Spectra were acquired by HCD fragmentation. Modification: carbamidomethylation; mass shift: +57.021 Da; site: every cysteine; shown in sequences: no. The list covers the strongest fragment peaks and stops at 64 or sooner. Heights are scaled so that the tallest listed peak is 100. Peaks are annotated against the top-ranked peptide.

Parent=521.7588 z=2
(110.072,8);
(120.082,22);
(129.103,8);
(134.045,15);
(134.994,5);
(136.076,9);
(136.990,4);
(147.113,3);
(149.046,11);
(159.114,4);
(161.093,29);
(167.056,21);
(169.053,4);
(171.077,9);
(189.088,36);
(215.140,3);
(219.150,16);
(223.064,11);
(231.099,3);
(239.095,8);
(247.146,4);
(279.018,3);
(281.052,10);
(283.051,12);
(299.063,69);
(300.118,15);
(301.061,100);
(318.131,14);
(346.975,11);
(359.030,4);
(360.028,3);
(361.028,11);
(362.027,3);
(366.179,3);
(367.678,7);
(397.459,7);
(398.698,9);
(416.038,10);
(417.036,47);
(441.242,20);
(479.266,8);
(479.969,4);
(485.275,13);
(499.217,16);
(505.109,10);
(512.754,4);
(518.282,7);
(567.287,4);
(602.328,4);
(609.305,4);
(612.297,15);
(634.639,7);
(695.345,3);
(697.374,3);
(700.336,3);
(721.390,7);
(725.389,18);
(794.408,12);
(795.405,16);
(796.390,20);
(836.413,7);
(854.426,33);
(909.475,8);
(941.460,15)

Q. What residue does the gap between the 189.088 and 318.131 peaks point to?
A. Spacing 129.043 -> glutamate (E), residue mass 129.043.

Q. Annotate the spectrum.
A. y1 +D at 134.045 | y4 +HDI at 499.217 | y5 +L at 612.297 | y6 +I at 725.389 | y7 +E at 854.426 | y8 +S at 941.460 | b2 +TS at 189.088 | b3 +E at 318.131 | b7 at 796.390 | b7^2 at 398.698 | b8 +I at 909.475 | y7-H2O at 836.413 | b2-H2O at 171.077 | b3-H2O at 300.118 | a2 at 161.093 | prec-H2O^2 at 512.754 | internal LHD at 366.179 | internal ILHD at 479.266 | imm H at 110.072

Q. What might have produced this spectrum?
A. TSEILHDID 99%